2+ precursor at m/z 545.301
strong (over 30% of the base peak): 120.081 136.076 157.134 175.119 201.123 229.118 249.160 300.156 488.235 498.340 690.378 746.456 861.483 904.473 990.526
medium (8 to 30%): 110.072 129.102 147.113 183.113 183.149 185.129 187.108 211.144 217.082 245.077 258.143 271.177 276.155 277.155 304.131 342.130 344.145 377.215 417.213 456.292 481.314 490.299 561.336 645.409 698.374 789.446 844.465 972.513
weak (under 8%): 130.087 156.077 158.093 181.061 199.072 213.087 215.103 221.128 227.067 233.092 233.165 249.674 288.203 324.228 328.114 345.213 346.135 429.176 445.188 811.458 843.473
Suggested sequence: VEDTFPILR
Conf.: secure
PTMs: none | Intensity explained: 54% | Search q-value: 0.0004 | Taxon: Spodoptera frugiperda | Residues whose order the peaks leave open: P6-I7
What each peak is: 120.081 F immonium; 158.093 y1-NH3; 175.119 y1; 183.149 internal PI-CO; 199.072 internal DT-H2O; 201.123 a2; 211.144 internal PI; 217.082 internal DT; 227.067 internal ED-H2O; 229.118 b2; 245.077 internal ED; 249.674 y4^2+; 271.177 y2-NH3; 288.203 y2; 324.228 internal PIL; 344.145 b3; 445.188 b4; 481.314 y4-NH3; 498.340 y4; 645.409 y5; 746.456 y6; 843.473 y7-H2O; 861.483 y7; 972.513 y8-H2O; 990.526 y8

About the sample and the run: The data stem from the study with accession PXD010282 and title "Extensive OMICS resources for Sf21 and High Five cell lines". Species in the dataset: Spodoptera frugiperda and Trichoplusia ni. Experimental condition: strain: Sf21; material: cells; extract: tryptic peptides, high pH reversed-phase prefractionated; method: MaxQuant Andromeda peak list, HCD FTMS. Digestion of the proteins employed trypsin. These are deconvoluted peaks, so an ion of higher charge, the precursor included, can appear at its 1+ m/z.